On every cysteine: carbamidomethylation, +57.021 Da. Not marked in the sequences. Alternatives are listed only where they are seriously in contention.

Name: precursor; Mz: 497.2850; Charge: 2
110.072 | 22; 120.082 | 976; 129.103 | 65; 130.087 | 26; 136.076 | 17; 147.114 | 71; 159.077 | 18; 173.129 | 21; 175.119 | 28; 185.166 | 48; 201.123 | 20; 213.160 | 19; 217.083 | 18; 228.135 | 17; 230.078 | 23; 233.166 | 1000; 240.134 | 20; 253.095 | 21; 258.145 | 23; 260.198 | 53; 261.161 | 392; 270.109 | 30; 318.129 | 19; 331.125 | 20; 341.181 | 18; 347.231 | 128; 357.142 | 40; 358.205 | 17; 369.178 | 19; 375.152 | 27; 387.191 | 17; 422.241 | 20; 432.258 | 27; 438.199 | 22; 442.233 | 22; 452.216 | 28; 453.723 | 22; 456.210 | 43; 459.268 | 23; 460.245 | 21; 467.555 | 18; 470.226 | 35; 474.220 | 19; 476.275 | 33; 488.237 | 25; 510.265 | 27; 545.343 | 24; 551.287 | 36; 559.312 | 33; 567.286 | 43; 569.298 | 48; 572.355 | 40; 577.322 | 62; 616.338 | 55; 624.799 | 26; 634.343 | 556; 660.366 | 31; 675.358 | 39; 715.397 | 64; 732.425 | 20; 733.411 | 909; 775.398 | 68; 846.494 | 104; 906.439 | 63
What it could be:
1. FLVGTQ[Deamidated]SLK (prob. 0.99)
PTMs: deamidation on Q6 | Formula: C46H76N10O14 | Theoretical neutral mass: 992.5542 Da | Observed mass: 992.555 Da
Matched peaks:
120.082: Imm-F
129.103: y1-H2O
130.087: y1-NH3
147.114: y1
159.077: int(GT)
173.129: int(SL-CO)
185.166: int(LV-CO)
201.123: int(SL)
213.160: int(LV)
217.083: int(Q[Deamidated]S)
233.166: a2
240.134: int(VGT-H2O)
258.145: int(VGT)
260.198: y2
261.161: b2
318.129: int(TQ[Deamidated]S)
347.231: y3
358.205: y7-H2O^2+
375.152: int(GTQ[Deamidated]S)
387.191: int(VGTQ[Deamidated])
476.275: y4
559.312: y5-H2O
577.322: y5
616.338: y6-H2O
634.343: y6
715.397: y7-H2O
733.411: y7
846.494: y8

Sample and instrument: Sample species: Homo sapiens. The protease here was trypsin. Ion dissociation was performed by HCD.